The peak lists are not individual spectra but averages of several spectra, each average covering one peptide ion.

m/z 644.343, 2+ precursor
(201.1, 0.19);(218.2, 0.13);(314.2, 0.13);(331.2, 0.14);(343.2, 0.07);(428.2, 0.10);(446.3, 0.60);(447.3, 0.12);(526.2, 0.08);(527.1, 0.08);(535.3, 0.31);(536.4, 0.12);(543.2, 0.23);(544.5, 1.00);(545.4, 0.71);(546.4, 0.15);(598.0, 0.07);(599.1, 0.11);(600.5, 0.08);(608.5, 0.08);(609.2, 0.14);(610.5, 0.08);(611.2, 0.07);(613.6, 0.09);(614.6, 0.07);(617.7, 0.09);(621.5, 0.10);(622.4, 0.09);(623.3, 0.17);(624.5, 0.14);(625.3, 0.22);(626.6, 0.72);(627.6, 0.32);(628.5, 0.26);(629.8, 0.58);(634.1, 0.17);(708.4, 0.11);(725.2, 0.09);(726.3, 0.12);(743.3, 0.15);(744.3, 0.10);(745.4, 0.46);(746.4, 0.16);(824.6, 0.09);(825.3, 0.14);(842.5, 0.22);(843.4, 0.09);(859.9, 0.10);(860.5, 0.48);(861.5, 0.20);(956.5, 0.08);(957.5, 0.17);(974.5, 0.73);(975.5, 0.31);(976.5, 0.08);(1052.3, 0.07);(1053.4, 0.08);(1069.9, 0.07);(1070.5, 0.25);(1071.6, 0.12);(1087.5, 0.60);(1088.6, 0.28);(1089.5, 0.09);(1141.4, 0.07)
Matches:
#1 AELNDTVVDIAK (prob. 0.99)
Molecular formula: C55H94N14O21; Intensity explained: 53%; Protein match: ATP-dependent RNA helicase HrpA (hrpA, P43329); Residues: 1143-1154; Taxon: Escherichia coli; Order not fixed by the main ion series: A1-E2, T6-V7, A11-K12
Labelled peaks:
(201.1, 0.19) [b2];(218.2, 0.13) [y2];(314.2, 0.13) [b3];(331.2, 0.14) [y3];(343.2, 0.07) [?];(428.2, 0.10) [b4];(446.3, 0.60) [y4];(447.3, 0.12) [y4 iso1];(526.2, 0.08) [b5-NH3];(527.1, 0.08) [?];(535.3, 0.31) [?];(536.4, 0.12) [?];(543.2, 0.23) [b5];(544.5, 1.00) [y10²⁺];(545.4, 0.71) [?];(546.4, 0.15) [?];(598.0, 0.07) [?];(599.1, 0.11) [?];(600.5, 0.08) [?];(608.5, 0.08) [?];(609.2, 0.14) [?];(610.5, 0.08) [?];(611.2, 0.07) [?];(613.6, 0.09) [?];(614.6, 0.07) [?];(617.7, 0.09) [?];(621.5, 0.10) [?];(622.4, 0.09) [?];(623.3, 0.17) [?];(624.5, 0.14) [?];(625.3, 0.22) [?];(626.6, 0.72) [?];(627.6, 0.32) [?];(628.5, 0.26) [?];(629.8, 0.58) [?];(634.1, 0.17) [?];(708.4, 0.11) [?];(725.2, 0.09) [?];(726.3, 0.12) [b7-NH3];(743.3, 0.15) [b7];(744.3, 0.10) [?];(745.4, 0.46) [y7];(746.4, 0.16) [y7 iso1];(824.6, 0.09) [?];(825.3, 0.14) [?];(842.5, 0.22) [b8 or y8-H2O];(843.4, 0.09) [?];(859.9, 0.10) [?];(860.5, 0.48) [y8];(861.5, 0.20) [y8 iso1];(956.5, 0.08) [y9-H2O];(957.5, 0.17) [b9];(974.5, 0.73) [y9];(975.5, 0.31) [y9 iso1];(976.5, 0.08) [?];(1052.3, 0.07) [?];(1053.4, 0.08) [b10-NH3];(1069.9, 0.07) [?];(1070.5, 0.25) [b10];(1071.6, 0.12) [b10 iso1];(1087.5, 0.60) [y10];(1088.6, 0.28) [y10 iso1];(1089.5, 0.09) [?];(1141.4, 0.07) [?]

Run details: Derived from Escherichia coli. For these spectra the fragmentation method was CID. The fragment scans are low resolution (about ±0.5 m/z).